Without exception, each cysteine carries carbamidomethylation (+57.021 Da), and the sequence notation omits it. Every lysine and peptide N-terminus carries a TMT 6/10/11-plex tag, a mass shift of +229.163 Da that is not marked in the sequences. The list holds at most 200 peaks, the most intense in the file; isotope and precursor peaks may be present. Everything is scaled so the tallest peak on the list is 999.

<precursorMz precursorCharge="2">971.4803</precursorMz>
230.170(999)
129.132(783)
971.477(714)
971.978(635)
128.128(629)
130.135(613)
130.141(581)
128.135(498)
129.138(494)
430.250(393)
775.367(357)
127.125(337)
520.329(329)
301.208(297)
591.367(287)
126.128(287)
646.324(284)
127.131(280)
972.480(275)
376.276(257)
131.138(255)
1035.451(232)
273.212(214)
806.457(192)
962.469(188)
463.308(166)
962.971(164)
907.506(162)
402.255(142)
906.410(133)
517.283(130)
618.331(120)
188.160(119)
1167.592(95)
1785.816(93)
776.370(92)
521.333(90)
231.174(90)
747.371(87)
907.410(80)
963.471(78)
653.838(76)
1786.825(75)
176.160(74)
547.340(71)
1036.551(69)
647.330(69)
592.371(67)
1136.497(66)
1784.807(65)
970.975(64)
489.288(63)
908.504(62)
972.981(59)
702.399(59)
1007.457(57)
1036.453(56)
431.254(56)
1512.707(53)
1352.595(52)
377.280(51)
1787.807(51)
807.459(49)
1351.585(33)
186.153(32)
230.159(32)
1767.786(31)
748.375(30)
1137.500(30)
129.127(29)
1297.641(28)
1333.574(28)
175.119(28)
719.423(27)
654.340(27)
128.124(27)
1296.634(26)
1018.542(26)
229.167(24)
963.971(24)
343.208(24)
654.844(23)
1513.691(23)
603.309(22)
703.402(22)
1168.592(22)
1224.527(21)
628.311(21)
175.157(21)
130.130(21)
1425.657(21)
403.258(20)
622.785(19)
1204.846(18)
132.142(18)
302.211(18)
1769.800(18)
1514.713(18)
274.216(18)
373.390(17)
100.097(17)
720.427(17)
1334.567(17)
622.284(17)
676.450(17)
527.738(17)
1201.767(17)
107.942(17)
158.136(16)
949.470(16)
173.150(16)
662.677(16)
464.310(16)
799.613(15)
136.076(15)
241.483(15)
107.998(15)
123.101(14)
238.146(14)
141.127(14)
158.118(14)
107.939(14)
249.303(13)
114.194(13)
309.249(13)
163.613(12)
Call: AESEEMETSQAGSK
Assignment confidence: near certain
Other possibilities: -
Mods: only the fixed ones
Formula: C73[13C]8H134N18[15N]2O32S
Monoisotopic mass: 1940.9403 Da
Precursor mass error: +3.0 ppm
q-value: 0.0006
Peaks accounted for: y1 (376.276), y2 (463.308), y3 (520.329), y4 (591.367), y5 (719.423), y6 (806.457), y7 (907.506), y8 (1036.551), y9 (1167.592), y10 (1296.634), y12 (1512.707), b1 (301.208), b2 (430.250), b3 (517.283), b4 (646.324), b5 (775.367), b6 (906.410), b7 (1035.451), b8 (1136.497), b10 (1351.585), y5-NH3 (702.399), y8-H2O (1018.542), b4-H2O (628.311), b10-H2O (1333.574), a1 (273.212), a2 (402.255), a3 (489.288), a4 (618.331), a5 (747.371), a7 (1007.457), precursor-H2O 2+ (962.469), precursor 2+ (971.477), whole tag (230.170), tag reporter (126.128), tag reporter (127.125), tag reporter (127.131), tag reporter (128.124), tag reporter (128.128), tag reporter (128.135), tag reporter (129.127), tag reporter (129.132), tag reporter (129.138), tag reporter (130.130), tag reporter (130.135), tag reporter (130.141), tag reporter (131.138), tag reporter isotope (132.142), whole tag isotope (231.174), a1 isotope (274.216), b1 isotope (302.211), y1 isotope (377.280), a2 isotope (403.258), b2 isotope (431.254), y2 isotope (464.310), y3 isotope (521.333), y4 isotope (592.371), b4 isotope (647.330), y5-NH3 isotope (703.402), y5 isotope (720.427), a5 isotope (748.375), b5 isotope (776.370), y6 isotope (807.459), b6 isotope (907.410), y7 isotope (908.504), precursor-H2O 2+ isotope (962.971), precursor-H2O 2+ 2nd isotope (963.471), precursor-H2O 2+ 3rd isotope (963.971), precursor 2+ isotope (971.978), precursor 2+ 2nd isotope (972.480), precursor 2+ 3rd isotope (972.981), b7 isotope (1036.453), b8 isotope (1137.500), y9 isotope (1168.592), y10 isotope (1297.641), b10-H2O isotope (1334.567), b10 isotope (1352.595)

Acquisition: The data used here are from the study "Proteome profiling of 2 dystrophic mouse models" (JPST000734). Organism of origin: Mus musculus. Sample conditions: strain: C57BL/6 background; material: tibialis anterior muscle; health: mixed: healthy and Duchenne muscular dystrophy models; multiplexed genotypes: wild type, mdx, mdx52 (3 mice each); fraction: IEF fraction 23. The proteins had been digested by trypsin. Spectra from Q Exactive, fragmentation method HCD.